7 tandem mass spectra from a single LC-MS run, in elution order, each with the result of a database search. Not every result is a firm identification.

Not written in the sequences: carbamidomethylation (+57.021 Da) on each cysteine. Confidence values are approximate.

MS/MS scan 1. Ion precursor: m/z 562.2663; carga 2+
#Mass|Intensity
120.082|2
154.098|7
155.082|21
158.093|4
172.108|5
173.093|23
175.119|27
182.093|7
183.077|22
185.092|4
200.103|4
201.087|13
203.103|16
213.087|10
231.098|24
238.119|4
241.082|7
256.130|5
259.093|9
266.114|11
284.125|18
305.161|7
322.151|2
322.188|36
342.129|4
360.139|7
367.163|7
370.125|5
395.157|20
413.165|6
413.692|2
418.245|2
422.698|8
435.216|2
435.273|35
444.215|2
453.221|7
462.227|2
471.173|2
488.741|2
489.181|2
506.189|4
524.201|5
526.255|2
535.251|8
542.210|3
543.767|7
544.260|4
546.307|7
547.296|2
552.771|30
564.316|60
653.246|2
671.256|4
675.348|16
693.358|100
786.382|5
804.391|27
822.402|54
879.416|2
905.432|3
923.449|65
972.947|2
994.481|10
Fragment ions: y1+ +R = 175.119 | y2+ +F = 322.188 | y3+ +L = 435.273 | y4+ +E = 564.316 | y5+ +E = 693.358 | y6+ +E = 822.402 | y7+ +T = 923.449 | y7++ = 462.227 | y8+ +A = 994.481 | b2+ +Q[Deamidated]A = 201.087 | y1-NH3+ = 158.093 | y2-NH3+ = 305.161 | y3-NH3+ = 418.245 | y4-H2O+ = 546.307 | y5-H2O+ = 675.348 | y6-H2O+ = 804.391 | y7-H2O+ = 905.432 | y7-H2O++ = 453.221 | y8-H2O++ = 488.741 | b2-H2O+ = 183.077 | b3-H2O+ = 284.125 | b4-H2O+ = 413.165 | b5-H2O+ = 542.210 | b6-H2O+ = 671.256 | a2+ = 173.093 | int TE-CO = 203.103 | int TE-H2O = 213.087 | int TE = 231.098 | int EE-H2O = 241.082 | int EE = 259.093 | int TEE-H2O = 342.129 | int TEE = 360.139 | int TEEE = 489.181 | imm. F = 120.082
Candidate sequences:
1. Q[Deamidated]ATEEELFR	confident
Calculated monoisotopic mass: 1122.5193 Da

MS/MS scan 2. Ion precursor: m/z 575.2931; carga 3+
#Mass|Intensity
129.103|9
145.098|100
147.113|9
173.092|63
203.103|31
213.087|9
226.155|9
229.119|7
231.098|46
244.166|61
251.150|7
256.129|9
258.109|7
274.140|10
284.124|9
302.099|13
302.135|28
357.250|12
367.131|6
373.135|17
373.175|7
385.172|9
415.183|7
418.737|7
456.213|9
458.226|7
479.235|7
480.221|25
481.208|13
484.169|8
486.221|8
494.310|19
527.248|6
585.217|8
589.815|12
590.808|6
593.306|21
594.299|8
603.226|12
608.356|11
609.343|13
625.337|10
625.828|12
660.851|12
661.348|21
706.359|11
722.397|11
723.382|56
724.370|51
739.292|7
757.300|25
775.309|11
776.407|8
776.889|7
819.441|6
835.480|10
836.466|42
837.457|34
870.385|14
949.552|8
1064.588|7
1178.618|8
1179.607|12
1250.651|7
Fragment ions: y1+ +K = 147.113 | y2+ +P = 244.166 | y3+ +L = 357.250 | y4+ +H = 494.310 | y5+ +N[Deamidated] = 609.343 | y6+ +N = 723.382 | y7+ +I = 836.466 | y7++ = 418.737 | y8+ +I = 949.552 | y9+ +D = 1064.588 | y10+ +D = 1179.607 | y11+ +A = 1250.651 | y11++ = 625.828 | y12++ +A = 661.348 | b2+ +TA = 173.092 | b3+ +T = 274.140 | b8+ = 775.309 | y1-H2O+ = 129.103 | y2-H2O+ = 226.155 | y6-NH3+ = 706.359 | y7-NH3+ = 819.441 | b3-H2O+ = 256.129 | b4-H2O+ = 385.172 | b5-H2O+ = 456.213 | b6-H2O+ = 527.248 | b8-H2O+ = 757.300 | b9-H2O+ = 870.385 | a2+ = 145.098 | int TE-CO = 203.103 | int TE-H2O = 213.087 | int DI = 229.119 | int TE = 231.098 | int HL = 251.150 | int AAD = 258.109 | int ATE-H2O = 284.124 | int ADD = 302.099 | int ATE = 302.135 | int AADD = 373.135 | int ATEA = 373.175 | int ADDI = 415.183 | int INN[Deamidated]H = 480.221
Candidate sequences:
1. TATEAADDIINN[Deamidated]HLPK	leaning
2. TATEAADDIIN[Deamidated]NHLPK	doubtful
The peaks do not settle the modification site.

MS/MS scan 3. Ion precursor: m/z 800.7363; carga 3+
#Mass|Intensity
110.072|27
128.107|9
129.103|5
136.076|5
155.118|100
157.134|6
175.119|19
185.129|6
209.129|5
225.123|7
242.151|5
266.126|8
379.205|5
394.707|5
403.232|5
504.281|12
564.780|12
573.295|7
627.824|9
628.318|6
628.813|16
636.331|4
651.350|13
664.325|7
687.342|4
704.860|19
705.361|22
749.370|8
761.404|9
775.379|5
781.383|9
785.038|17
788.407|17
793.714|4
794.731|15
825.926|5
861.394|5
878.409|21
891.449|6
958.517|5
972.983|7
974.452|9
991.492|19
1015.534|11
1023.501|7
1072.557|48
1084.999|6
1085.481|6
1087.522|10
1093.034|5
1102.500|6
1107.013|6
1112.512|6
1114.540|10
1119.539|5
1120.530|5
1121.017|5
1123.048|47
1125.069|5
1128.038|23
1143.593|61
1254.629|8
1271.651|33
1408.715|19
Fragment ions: y1+ +R = 175.119 | y3+ +VE = 403.232 | y4+ +T = 504.281 | y5+ +F = 651.350 | y6+ +H = 788.407 | y6++ = 394.707 | y8+ +GI = 958.517 | y9+ +G = 1015.534 | y10+ +G = 1072.557 | y11+ +A = 1143.593 | y12+ +Q = 1271.651 | y12++ = 636.331 | y13+ +H = 1408.715 | y13++ = 704.860 | y14++ +I = 761.404 | y15++ +E = 825.926 | y16++ +M = 891.449 | y17++ +Y = 972.983 | y18++ +T = 1023.501 | y20++ +GA = 1087.522 | y21++ +A = 1123.048 | y12-NH3+ = 1254.629 | y12-NH3++ = 627.824 | y21-NH3++ = 1114.540 | b2-H2O+ = 209.129 | b8-H2O+ = 861.394 | a1+ = 128.107 | precursor-H2O+++ = 794.731 | int HQ = 266.126 | imm. H = 110.072 | imm. Y = 136.076 | y13++ isotope = 705.361
Candidate sequences:
1. [Acetyl]-LAGATYMEIHQAGGGIHFTVER	fairly confident
Calculated monoisotopic mass: 2399.1692 Da

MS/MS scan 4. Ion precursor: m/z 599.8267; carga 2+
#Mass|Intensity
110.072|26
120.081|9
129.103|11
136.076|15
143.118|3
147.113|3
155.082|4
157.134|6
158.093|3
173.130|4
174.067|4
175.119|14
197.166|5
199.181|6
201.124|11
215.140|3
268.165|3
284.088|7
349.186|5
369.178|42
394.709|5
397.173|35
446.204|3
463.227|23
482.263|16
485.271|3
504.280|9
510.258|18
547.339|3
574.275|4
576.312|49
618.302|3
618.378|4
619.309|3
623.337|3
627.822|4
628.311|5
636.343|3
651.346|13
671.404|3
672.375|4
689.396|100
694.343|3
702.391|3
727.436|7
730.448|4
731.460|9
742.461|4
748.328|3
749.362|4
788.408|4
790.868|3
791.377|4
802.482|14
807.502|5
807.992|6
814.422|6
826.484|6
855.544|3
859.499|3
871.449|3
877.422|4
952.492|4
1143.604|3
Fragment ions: y1+ +R = 175.119 | y3+ +SS = 349.186 | y4+ +N = 463.227 | y5+ +I = 576.312 | y6+ +I = 689.396 | y7+ +I = 802.482 | b3+ +[Gln->pyro-Glu]-QGD = 284.088 | b4+ +L = 397.173 | b5+ +I = 510.258 | b6+ +I = 623.337 | y1-NH3+ = 158.093 | y4-NH3+ = 446.204 | y6-NH3+ = 672.375 | a4+ = 369.178 | a5+ = 482.263
Candidate sequences:
1. [Gln->pyro-Glu]-QGDLIIINSSR	confident
Calculated monoisotopic mass: 1197.6354 Da

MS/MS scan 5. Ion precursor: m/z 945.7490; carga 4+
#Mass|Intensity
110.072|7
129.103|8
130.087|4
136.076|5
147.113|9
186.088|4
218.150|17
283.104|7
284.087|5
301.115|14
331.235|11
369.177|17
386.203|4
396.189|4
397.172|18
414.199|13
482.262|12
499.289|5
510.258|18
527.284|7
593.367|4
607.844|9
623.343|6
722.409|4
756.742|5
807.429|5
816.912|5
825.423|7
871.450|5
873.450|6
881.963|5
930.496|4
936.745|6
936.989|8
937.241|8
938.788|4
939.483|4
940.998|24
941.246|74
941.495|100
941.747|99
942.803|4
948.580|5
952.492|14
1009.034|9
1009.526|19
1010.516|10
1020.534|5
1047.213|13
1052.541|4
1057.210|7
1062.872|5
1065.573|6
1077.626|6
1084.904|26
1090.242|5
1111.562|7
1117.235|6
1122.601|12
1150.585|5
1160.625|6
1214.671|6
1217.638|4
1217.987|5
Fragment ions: y1+ +K = 147.113 | y2+ +A = 218.150 | y3+ +I = 331.235 | y5+ +YV = 593.367 | y6+ +E = 722.409 | y8+ +LI = 948.580 | y9+ +E = 1077.626 | y10+ +H = 1214.671 | y10++ = 607.844 | y16++ = 952.492 | y17++ +I = 1009.034 | y18++ +L = 1065.573 | y26+++ = 1047.213 | y27+++ +I = 1084.904 | y28+++ +I = 1122.601 | y31+++ +GDL = 1217.638 | b2+ +QG = 186.088 | b3+ +D = 301.115 | b4+ +L = 414.199 | b5+ +I = 527.284 | b14++ = 825.423 | b15++ +L = 881.963 | b27+++ = 1062.872 | b28+++ +Y = 1117.235 | y1-H2O+ = 129.103 | y1-NH3+ = 130.087 | b3-H2O+ = 283.104 | b3-NH3+ = 284.087 | b4-H2O+ = 396.189 | b4-NH3+ = 397.172 | b5-NH3+ = 510.258 | b6-NH3+ = 623.343 | b14-NH3++ = 816.912 | b15-NH3++ = 873.450 | a4+ = 386.203 | a5+ = 499.289 | precursor-H2O++++ = 940.998 | precursor-NH3++++ = 941.246 | imm. H = 110.072 | imm. Y = 136.076 | precursor-NH3++++ isotope = 941.495 | precursor-NH3++++ 2nd isotope = 941.747
Candidate sequences:
1. QGDLIIINSSRWEHLIYQFGGHHELIEYVIAK picked at isotope +1	fairly confident
Calculated monoisotopic mass: 3777.9631 Da

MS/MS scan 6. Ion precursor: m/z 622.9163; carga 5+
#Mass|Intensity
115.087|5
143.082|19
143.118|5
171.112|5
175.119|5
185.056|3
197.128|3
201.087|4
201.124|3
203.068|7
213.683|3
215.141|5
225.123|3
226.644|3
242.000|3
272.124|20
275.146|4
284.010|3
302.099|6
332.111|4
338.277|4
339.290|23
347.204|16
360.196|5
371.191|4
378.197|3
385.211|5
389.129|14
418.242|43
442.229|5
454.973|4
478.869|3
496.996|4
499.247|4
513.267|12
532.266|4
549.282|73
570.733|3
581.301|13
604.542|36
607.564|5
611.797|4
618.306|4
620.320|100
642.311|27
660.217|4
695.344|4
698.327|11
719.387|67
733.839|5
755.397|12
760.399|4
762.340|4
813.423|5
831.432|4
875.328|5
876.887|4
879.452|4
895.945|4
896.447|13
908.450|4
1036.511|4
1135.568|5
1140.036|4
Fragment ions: y1+ +R = 175.119 | y3+ +TA = 347.204 | y4+ +A = 418.242 | y5+ +M = 549.282 | y5++ = 275.146 | y6+ +A = 620.320 | y7+ +V = 719.387 | y7++ = 360.196 | b2+ +AA = 143.082 | b3+ +E = 272.124 | b4+ +L = 385.211 | b5+ +G = 442.229 | b6+ +A = 513.267 | b7+ +E = 642.311 | b8+ +L = 755.397 | b17++ = 831.432 | b18++ +E = 895.945 | a2+ = 115.087 | int LG-CO = 143.118 | int LG = 171.112 | int SD-H2O = 185.056 | int AE = 201.087 | int IS = 201.124 | int SD = 203.068 | int DEG = 302.099 | int SDE = 332.111 | int AELG = 371.191 | int SDEG = 389.129 | b18++ isotope = 896.447
Candidate sequences:
1. AAELGAELGAQAISHLEEVSDEGIVAMATAR picked at isotope +1	fairly confident
Calculated monoisotopic mass: 3108.5397 Da

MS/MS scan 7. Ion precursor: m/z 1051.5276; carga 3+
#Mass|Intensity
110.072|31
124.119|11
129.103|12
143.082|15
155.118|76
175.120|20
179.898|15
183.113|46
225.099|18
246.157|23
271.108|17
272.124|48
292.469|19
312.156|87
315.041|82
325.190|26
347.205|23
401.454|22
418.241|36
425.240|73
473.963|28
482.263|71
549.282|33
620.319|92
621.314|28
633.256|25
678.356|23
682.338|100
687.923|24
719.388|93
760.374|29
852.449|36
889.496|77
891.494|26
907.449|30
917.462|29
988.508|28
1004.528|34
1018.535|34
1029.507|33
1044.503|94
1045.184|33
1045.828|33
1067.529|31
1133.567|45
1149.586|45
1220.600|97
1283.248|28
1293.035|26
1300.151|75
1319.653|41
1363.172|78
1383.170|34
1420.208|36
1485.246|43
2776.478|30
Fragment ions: y1+ +R = 175.120 | y2+ +A = 246.157 | y3+ +T = 347.205 | y4+ +A = 418.241 | y5+ +M = 549.282 | y6+ +A = 620.319 | y7+ +V = 719.388 | y9+ +GI = 889.496 | y10+ +E = 1018.535 | y11+ +D = 1133.567 | y12+ +S = 1220.600 | y13+ +V = 1319.653 | y22++ = 1149.586 | y27++ = 1363.172 | b18++ = 917.462 | imm. H = 110.072
Candidate sequences:
1. [Carbamyl]-AAELGAELGAQAISHLEEVSDEGIVAMATAR	fairly confident
Calculated monoisotopic mass: 3151.5456 Da

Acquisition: Sample organism: Homo sapiens. Digestion protease: trypsin. Fragmentation method: HCD.